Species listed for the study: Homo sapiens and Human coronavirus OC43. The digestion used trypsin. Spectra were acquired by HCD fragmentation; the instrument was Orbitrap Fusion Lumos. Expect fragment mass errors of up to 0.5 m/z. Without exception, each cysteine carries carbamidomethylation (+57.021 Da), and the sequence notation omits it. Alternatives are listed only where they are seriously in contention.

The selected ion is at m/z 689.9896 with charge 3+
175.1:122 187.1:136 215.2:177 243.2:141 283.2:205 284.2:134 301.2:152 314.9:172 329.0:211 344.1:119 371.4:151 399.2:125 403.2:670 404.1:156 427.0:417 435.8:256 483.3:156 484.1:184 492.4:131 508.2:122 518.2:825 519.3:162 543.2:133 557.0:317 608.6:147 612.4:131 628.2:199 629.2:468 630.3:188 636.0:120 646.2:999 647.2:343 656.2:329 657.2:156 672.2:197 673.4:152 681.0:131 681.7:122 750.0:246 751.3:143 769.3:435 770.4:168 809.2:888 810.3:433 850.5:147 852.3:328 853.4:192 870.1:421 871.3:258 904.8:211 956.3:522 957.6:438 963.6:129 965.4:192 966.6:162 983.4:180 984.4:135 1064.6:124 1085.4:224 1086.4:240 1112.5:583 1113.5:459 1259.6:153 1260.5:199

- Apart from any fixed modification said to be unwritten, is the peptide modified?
  No, there is none to report.

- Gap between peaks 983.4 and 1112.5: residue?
  The spacing of 129.1 matches glutamate (E), whose residue mass is 129.0.

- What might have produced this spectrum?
  CSLSHAITLEFYQDGNGR
Probability: 0.99

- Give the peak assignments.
  646.2 (y6), 809.2 (y7), 518.2 (y5), 403.2 (y4), 1112.5 (b10), 956.3 (y8), 629.2 (y6-NH3), 1113.5 (b10 isotope), 769.3 (b7), 810.3 (y7 isotope), 647.2 (y6 isotope), 656.2 (b6), 852.3 (b8-H2O), 557.0 (b10^2), 435.8 (b8^2), 1085.4 (y9), 628.2 (y6-H2O or a6), 853.4 (b8-H2O isotope), 965.4 (b9-H2O), 983.4 (b9), 770.4 (b7 isotope), 519.3 (y5 isotope), 404.1 (y4 isotope), 657.2 (b6 isotope), 483.3 (b9-H2O^2), 1259.6 (b11), 751.3 (b7-H2O), 984.4 (b9 isotope), 543.2 (y9^2), 492.4 (b9^2), 175.1 (y1)

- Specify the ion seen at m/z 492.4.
  m/z 492.4 corresponds to b9^2, i.e. the first 9 residues (CSLSHAITL), charge 2+.